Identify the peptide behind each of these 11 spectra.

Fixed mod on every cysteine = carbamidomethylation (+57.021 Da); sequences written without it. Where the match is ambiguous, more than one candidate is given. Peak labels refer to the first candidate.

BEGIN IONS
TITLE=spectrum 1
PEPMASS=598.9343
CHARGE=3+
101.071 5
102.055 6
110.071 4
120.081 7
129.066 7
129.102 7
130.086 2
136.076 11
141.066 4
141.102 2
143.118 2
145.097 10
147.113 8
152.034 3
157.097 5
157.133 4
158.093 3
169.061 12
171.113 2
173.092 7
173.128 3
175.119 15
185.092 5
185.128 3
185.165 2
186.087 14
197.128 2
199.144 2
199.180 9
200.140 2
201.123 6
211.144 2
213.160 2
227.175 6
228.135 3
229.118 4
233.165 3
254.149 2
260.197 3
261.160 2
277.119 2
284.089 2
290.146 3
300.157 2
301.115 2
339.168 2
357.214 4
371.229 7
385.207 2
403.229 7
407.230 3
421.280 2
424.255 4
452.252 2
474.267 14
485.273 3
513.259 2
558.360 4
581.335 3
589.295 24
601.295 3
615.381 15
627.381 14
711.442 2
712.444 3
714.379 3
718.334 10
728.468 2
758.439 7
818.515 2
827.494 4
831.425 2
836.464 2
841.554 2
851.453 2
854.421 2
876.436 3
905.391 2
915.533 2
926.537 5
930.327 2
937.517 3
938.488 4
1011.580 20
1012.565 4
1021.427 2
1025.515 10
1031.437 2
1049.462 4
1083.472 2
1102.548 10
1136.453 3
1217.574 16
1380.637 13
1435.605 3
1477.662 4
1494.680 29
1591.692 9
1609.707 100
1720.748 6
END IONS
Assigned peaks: 101.071 Imm-Q; 102.055 Imm-E; 136.076 Imm-Y; 157.133 internal AI-CO; 158.093 a2; 169.061 b2-NH3; 175.119 y1; 185.128 internal AI; 186.087 b2; 201.123 internal DL-CO; 229.118 internal DL; 284.089 b3-NH3; 290.146 y2; 300.157 internal DAI; 301.115 b3; 403.229 y3; 474.267 y4; 589.295 y5; 718.334 y6; 831.425 y7; 1102.548 y9; 1217.574 y10; 1380.637 y11; 1477.662 y12-NH3; 1494.680 y12; 1591.692 y13-H2O; 1609.707 y13; 1720.748 y14-NH3
Candidate: GQDNYDRDLEDAIDR
ID confidence: confident
Other contenders: none found

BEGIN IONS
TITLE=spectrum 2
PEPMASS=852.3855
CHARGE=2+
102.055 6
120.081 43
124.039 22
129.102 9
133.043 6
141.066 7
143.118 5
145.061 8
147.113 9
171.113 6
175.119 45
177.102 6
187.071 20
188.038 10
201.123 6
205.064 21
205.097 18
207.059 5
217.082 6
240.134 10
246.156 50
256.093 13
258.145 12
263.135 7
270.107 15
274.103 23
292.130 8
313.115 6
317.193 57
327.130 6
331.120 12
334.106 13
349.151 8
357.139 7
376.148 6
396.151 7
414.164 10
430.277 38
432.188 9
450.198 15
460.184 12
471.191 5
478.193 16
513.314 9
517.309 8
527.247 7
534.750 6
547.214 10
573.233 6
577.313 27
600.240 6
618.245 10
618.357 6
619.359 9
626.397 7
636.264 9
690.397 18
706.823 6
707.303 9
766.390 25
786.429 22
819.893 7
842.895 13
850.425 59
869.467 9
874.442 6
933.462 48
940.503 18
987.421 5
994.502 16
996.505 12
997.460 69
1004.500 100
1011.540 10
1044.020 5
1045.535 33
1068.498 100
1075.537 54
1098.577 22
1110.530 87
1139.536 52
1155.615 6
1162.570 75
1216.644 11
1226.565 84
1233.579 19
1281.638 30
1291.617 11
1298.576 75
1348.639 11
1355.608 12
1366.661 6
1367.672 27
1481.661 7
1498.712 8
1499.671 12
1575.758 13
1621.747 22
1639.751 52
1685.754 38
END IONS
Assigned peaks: 102.055 Imm-E; 120.081 Imm-F; 133.043 Imm-C(cam); 175.119 y1; 177.102 a2; 205.097 b2; 246.156 y2; 256.093 internal SGE-H2O; 274.103 internal SGE; 292.130 b3; 317.193 y3; 349.151 b4; 430.277 y4; 450.198 a5; 460.184 b5-H2O; 478.193 b5; 513.314 y5-CH4SO; 534.750 y9²⁺; 547.214 b6-H2O; 577.313 y5; 618.245 b7-H2O; 626.397 y6-CH4SO; 636.264 b7; 690.397 y6; 706.823 y13²⁺; 707.303 b8; 786.429 y7-CH4SO; 850.425 y7; 933.462 y8-CH4SO; 997.460 y8; 1004.500 y9-CH4SO; 1068.498 y9; 1075.537 y10-CH4SO; 1139.536 y10; 1162.570 y11-CH4SO; 1226.565 y11; 1291.617 y12-CH4SO; 1348.639 y13-CH4SO; 1355.608 y12; 1481.661 y14-H2O; 1499.671 y14
Candidate: FGSGESAAM(ox)CLM(ox)LAAR
ID confidence: fairly confident
Other contenders: none found

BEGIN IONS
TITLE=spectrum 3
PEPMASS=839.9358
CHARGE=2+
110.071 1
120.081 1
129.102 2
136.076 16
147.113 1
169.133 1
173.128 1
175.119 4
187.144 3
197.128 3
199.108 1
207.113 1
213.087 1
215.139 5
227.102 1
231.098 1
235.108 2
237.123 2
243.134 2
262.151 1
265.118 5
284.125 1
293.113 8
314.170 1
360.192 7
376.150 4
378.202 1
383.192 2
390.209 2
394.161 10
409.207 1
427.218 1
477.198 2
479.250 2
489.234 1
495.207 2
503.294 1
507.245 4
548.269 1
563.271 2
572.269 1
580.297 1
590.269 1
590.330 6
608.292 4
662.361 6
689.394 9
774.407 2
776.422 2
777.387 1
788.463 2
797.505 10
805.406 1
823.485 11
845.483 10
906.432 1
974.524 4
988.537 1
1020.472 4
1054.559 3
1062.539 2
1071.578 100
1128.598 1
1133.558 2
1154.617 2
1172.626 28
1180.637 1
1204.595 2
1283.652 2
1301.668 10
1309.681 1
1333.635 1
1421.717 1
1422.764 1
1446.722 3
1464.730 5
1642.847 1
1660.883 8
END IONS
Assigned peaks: 136.076 Imm-Y; 175.119 y1; 187.144 a2; 197.128 b2-H2O; 199.108 internal TP; 213.087 internal ET-H2O; 215.139 b2; 227.102 internal PE; 231.098 internal ET; 237.123 internal TY-CO; 262.151 y2; 265.118 internal TY; 284.125 internal PEG; 293.113 internal YE; 360.192 b3-H2O; 376.150 internal TYE-H2O; 378.202 b3; 383.192 internal PEGV; 390.209 y3; 394.161 internal TYE; 479.250 y9-NH3²⁺; 489.234 b4-H2O; 495.207 internal TYET; 503.294 y4; 507.245 b4; 580.297 a5; 590.330 y5; 608.292 b5; 689.394 y6; 788.463 y7; 845.483 y8; 974.524 y9; 1054.559 y10-NH3; 1071.578 y10; 1154.617 y11-H2O; 1172.626 y11; 1283.652 y12-H2O; 1301.668 y12; 1446.722 y13-H2O; 1464.730 y13
Candidate: LTYETPEGVVSLQSR
ID confidence: confident
Other contenders: none found

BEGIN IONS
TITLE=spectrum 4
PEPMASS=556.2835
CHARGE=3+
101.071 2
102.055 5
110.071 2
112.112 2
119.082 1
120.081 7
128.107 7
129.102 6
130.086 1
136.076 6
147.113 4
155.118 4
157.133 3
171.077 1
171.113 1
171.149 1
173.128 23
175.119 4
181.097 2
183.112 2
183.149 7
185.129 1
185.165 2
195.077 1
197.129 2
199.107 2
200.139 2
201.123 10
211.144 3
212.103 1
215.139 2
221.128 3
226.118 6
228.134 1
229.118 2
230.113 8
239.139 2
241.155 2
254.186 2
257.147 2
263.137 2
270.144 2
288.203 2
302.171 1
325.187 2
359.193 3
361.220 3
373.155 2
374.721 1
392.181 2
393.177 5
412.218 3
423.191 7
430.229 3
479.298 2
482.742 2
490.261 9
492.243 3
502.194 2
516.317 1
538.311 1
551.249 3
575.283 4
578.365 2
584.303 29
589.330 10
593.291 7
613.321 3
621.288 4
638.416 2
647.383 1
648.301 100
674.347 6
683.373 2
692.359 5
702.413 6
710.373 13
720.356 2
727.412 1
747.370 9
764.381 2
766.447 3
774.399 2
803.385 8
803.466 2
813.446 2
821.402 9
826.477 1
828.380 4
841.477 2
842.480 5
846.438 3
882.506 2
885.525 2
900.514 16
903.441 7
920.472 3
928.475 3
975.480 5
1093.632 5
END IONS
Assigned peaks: 101.071 Imm-Q; 102.055 Imm-E; 129.102 y1-H2O; 130.086 y1-NH3; 136.076 Imm-Y; 147.113 y1; 173.128 a2; 183.112 b2-H2O; 197.129 internal VP; 201.123 b2; 212.103 internal TQ-H2O; 215.139 internal IT; 226.118 internal PQ; 229.118 internal VE; 230.113 internal TQ; 263.137 internal YV; 302.171 b3; 325.187 internal VPQ; 359.193 y3-CH4SO; 373.155 internal PQM(ox); 392.181 internal YVE; 393.177 internal TQY; 412.218 b4-H2O; 423.191 y3; 430.229 b4; 492.243 internal TQYV; 502.194 internal PQM(ox)E; 551.249 y4; 575.283 b5-H2O; 584.303 y5-CH4SO; 593.291 b5; 648.301 y5; 674.347 b6-H2O; 683.373 y6-CH4SO; 692.359 b6; 747.370 y6; 803.385 b7-H2O; 821.402 b7; 846.438 y7; 903.441 b8-NH3; 920.472 b8; 975.480 y8
Candidate: SITQYVEVVPQM(ox)EK
ID confidence: confident
Other contenders: none found

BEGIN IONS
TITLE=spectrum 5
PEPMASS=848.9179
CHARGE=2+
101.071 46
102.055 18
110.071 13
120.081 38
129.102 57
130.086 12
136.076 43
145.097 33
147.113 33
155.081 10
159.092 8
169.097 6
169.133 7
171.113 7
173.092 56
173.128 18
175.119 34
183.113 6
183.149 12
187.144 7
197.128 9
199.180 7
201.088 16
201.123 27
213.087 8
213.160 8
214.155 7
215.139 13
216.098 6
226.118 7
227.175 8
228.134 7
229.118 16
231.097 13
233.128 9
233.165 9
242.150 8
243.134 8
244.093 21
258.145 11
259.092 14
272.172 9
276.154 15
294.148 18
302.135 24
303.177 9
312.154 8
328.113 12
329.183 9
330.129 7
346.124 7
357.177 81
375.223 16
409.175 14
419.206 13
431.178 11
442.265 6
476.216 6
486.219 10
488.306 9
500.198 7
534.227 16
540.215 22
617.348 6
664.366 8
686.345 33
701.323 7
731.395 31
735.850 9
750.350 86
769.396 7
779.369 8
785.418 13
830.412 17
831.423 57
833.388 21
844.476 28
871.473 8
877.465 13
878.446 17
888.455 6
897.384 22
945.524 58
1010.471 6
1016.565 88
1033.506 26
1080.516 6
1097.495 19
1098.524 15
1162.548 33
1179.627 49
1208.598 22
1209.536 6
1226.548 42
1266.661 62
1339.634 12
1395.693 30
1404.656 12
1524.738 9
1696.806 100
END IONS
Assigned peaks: 102.055 Imm-E; 129.102 y1-H2O; 130.086 y1-NH3; 136.076 Imm-Y; 145.097 a2; 147.113 y1; 155.081 b2-H2O; 173.092 b2; 258.145 y2-H2O; 276.154 y2; 302.135 b3; 328.113 internal EES-H2O; 329.183 internal TLN; 330.129 internal AEE; 346.124 internal EES; 357.177 internal LNE; 375.223 y3; 431.178 b4; 488.306 y4; 500.198 b5-H2O; 617.348 y5; 731.395 y6; 844.476 y7; 945.524 y8; 1016.565 y9; 1179.627 y10; 1209.536 b11; 1266.661 y11; 1395.693 y12; 1404.656 b13-NH3; 1524.738 y13
Candidate: TAEESYATLNELVEK
ID confidence: confident
Other contenders: none found

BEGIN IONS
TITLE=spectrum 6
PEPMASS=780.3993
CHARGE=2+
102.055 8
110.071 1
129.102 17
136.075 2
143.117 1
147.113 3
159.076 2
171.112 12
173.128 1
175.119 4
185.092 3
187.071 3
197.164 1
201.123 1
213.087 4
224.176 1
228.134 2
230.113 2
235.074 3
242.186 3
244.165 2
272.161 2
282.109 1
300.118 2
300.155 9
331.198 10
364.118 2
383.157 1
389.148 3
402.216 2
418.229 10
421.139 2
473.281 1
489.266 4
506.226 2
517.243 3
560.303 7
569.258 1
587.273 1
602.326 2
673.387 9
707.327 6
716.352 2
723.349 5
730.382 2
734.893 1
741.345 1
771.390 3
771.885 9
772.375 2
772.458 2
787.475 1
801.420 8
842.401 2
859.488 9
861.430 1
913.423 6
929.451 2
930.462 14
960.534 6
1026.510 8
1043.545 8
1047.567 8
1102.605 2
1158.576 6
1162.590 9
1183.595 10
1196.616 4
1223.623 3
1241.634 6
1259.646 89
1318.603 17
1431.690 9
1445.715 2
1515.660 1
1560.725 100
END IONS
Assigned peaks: 102.055 Imm-E; 175.119 y1; 224.176 b2-H2O; 242.186 b2; 389.148 internal LCD; 402.216 b3; 473.281 y4; 517.243 b4; 602.326 y5; 716.352 y12²⁺; 730.382 y6; 771.390 prec-H2O²⁺; 771.885 prec-NH3²⁺; 801.420 y7; 930.462 y8; 1026.510 y9-NH3; 1043.545 y9; 1158.576 y10; 1318.603 y11; 1431.690 y12
Candidate: KLCDIEAQENALR
ID confidence: confident
Other contenders: none found

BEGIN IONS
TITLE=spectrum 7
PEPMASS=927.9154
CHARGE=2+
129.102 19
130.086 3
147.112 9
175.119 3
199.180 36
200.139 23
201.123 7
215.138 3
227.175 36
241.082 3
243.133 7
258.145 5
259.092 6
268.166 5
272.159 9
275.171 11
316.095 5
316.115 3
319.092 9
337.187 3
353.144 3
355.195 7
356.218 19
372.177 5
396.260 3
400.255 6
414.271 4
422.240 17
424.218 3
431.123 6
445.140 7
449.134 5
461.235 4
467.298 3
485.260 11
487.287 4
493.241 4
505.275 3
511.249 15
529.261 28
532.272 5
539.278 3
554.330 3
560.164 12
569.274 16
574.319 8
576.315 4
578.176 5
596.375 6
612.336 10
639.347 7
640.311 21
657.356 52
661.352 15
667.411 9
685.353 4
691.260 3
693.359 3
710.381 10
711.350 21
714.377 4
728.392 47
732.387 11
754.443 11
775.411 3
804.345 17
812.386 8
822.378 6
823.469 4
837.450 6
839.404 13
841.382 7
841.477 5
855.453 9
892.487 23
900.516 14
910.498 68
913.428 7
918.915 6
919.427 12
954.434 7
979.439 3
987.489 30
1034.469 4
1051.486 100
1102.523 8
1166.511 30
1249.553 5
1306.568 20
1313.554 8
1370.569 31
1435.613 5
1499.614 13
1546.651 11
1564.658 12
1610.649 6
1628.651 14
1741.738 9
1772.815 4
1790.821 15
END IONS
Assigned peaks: 129.102 y1-H2O; 130.086 y1-NH3; 147.112 y1; 199.180 a2; 227.175 b2; 258.145 y2-NH3; 275.171 y2; 316.115 internal EEG; 356.218 b3; 372.177 internal LEE; 422.240 y3; 449.134 internal EGM(ox)D; 485.260 b4; 505.275 y4-CH4SO; 569.274 y4; 576.315 y5-CH4SO; 640.311 y5; 711.350 y6; 775.411 y7-CH4SO; 804.345 b7; 822.378 y7-NH3; 839.404 y7; 918.915 prec-H2O²⁺; 954.434 y8; 987.489 y9-CH4SO; 1034.469 y9-NH3; 1051.486 y9; 1166.511 y10; 1249.553 y11-CH4SO; 1306.568 y12-CH4SO; 1313.554 y11; 1370.569 y12; 1435.613 y13-CH4SO; 1499.614 y13; 1564.658 y14-CH4SO; 1610.649 y14-H2O; 1628.651 y14; 1741.738 y15
Candidate: ILEEGM(ox)DPDQAAM(ox)FQK
ID confidence: confident
Other contenders: none found

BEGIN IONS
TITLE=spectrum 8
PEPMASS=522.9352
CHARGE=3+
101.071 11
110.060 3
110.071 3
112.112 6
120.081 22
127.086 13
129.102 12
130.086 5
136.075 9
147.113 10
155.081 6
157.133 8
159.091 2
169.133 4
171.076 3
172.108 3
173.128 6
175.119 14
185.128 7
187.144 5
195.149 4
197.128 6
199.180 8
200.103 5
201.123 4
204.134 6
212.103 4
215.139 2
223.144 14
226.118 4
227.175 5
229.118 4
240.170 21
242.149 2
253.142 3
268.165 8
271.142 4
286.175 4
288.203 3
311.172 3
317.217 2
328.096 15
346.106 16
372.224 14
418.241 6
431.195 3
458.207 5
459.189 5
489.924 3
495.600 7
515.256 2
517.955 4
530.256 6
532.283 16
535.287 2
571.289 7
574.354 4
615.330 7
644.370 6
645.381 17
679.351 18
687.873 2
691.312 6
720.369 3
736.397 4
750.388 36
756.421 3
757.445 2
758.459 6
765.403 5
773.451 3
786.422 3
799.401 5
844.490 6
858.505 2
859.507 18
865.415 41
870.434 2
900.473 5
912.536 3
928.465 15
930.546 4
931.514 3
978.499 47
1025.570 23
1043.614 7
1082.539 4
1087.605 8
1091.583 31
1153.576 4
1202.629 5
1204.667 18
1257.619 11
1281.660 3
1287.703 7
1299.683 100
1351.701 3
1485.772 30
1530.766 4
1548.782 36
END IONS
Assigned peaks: 101.071 a1; 120.081 Imm-F; 175.119 y1; 346.106 b3-NH3; 418.241 y3; 458.207 b4-H2O; 459.189 b4-NH3; 515.256 y4-NH3; 532.283 y4; 571.289 b5-H2O; 679.351 y5; 750.388 y6; 799.401 b7-H2O; 865.415 y7; 870.434 b8-H2O; 978.499 y8; 1091.583 y9; 1204.667 y10; 1287.703 y11-CH4SO; 1351.701 y11
Candidate: QSM(ox)LLLDAFNKDR
ID confidence: confident
Other contenders: none found

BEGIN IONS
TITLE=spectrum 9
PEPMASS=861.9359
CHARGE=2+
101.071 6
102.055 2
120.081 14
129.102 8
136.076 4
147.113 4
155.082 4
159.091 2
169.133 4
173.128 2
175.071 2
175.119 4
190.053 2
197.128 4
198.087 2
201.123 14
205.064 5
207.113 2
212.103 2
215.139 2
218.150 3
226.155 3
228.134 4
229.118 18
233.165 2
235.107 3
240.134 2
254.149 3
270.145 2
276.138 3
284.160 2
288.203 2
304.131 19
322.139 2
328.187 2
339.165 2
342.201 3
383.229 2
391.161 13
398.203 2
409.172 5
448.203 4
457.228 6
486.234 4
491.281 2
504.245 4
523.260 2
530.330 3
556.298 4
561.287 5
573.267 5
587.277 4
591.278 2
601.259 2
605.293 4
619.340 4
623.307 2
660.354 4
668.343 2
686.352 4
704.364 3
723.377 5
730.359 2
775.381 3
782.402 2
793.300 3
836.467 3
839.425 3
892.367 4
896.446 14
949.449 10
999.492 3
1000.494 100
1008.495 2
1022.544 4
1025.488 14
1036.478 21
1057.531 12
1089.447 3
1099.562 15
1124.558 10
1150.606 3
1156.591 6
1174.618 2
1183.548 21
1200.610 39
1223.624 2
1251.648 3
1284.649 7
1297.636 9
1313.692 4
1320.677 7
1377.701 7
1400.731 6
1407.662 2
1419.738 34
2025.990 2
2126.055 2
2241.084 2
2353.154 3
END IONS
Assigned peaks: 101.071 Imm-Q; 136.076 Imm-Y; 159.091 Imm-W; 175.119 y1; 205.064 b2; 240.134 b3-CH4SO; 254.149 internal GVP; 270.145 internal PAT; 276.138 a3; 304.131 b3; 398.203 internal PATQ; 523.260 y4; 573.267 b6; 723.377 y6; 836.467 y7; 1000.494 b9; 1022.544 y8; 1150.606 y9; 1200.610 b11; 1251.648 y10; 1419.738 y12
Candidate: M(ox)GVPATQWISIYNAR
ID confidence: fairly confident
Other contenders: none found
Probably co-isolated: SSFSITVPEEDLEIR (2+, m/z 861.43): 175.071 b2; 288.203 y2; 322.139 b3; 409.172 b4; 530.330 y4; 623.307 b6; 1099.562 y9; 1313.692 y11; 1400.731 y12

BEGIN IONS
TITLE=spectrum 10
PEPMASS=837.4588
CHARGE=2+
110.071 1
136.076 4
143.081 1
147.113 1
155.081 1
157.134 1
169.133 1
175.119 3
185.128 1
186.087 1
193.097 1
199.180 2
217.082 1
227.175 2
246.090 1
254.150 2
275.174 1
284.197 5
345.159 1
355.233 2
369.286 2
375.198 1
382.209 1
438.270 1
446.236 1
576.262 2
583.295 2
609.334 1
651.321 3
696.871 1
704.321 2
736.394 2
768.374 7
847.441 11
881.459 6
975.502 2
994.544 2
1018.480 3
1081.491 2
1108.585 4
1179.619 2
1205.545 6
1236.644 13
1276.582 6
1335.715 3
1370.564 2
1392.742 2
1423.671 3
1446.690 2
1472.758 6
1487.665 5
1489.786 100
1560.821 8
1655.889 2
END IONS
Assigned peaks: 110.071 Imm-H; 143.081 internal AA; 155.081 internal PG; 157.134 a2; 175.119 y1; 185.128 b2; 186.087 internal AN; 199.180 internal LL-CO; 227.175 internal LL; 254.150 internal PGV; 284.197 internal LLG; 375.198 y3; 382.209 internal PGVGA; 438.270 b5; 446.236 y4; 583.295 y5; 696.871 y14²⁺; 736.394 y15-H2O²⁺; 768.374 y7; 881.459 y8; 994.544 y9; 1108.585 y10; 1179.619 y11; 1236.644 y12; 1335.715 y13; 1392.742 y14; 1472.758 y15-NH3; 1489.786 y15; 1560.821 y16
Candidate: IAPGVGANLLGQHAAER
ID confidence: confident
Other contenders: none found

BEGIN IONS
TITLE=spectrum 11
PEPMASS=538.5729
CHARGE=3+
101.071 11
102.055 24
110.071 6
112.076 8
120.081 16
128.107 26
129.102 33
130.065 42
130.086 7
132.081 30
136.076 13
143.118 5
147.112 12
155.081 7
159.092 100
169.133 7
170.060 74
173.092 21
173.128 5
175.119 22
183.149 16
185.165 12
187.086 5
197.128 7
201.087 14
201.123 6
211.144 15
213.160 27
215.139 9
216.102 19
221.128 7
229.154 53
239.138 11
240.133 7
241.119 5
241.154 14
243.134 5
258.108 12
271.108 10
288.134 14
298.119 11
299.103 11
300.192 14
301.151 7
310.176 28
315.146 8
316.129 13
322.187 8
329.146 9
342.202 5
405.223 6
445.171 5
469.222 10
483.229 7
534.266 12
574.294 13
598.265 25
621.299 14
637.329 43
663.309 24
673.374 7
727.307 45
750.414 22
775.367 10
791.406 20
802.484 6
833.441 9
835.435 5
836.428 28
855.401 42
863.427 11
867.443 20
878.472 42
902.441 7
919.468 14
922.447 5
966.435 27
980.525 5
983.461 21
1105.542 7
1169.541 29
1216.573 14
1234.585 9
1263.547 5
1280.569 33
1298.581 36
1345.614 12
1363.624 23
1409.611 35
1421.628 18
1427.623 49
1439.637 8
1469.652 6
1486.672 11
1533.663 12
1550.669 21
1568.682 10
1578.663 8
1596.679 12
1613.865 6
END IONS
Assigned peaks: 101.071 Imm-Q; 102.055 Imm-E; 120.081 Imm-F; 159.092 Imm-W; 175.119 y1; 288.134 a2; 298.119 b2-H2O; 316.129 b2; 322.187 y2; 405.223 y3-CH4SO; 445.171 b3; 469.222 y3; 483.229 y7-H2O²⁺; 534.266 y4-CH4SO; 598.265 y4; 663.309 y5-CH4SO; 727.307 y5; 791.406 y6-CH4SO; 855.401 y6; 919.468 y7-CH4SO; 966.435 y7-NH3; 983.461 y7; 1105.542 y8-CH4SO; 1169.541 y8; 1234.585 y9-CH4SO; 1280.569 y9-H2O; 1298.581 y9; 1363.624 y10-CH4SO; 1409.611 y10-H2O; 1427.623 y10
Candidate: WEEWQKEEM(ox)FR
ID confidence: confident
Other contenders: none found

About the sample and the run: Sample origin: Nicotiana benthamiana. Formaldehyde-fixed leaves; FANS then FAPS of CoilinA-GFP particles, ultracentrifugation; or TurboID biotin labelling with streptavidin enrichment. SDS-PAGE in-gel digestion, C18 StageTips; nanoLC-MS/MS on Exploris 480 (top20 HCD) or Q Exactive HF (top7). The protease here was trypsin. The software merged each recognised isotope cluster into one peak at charge 1.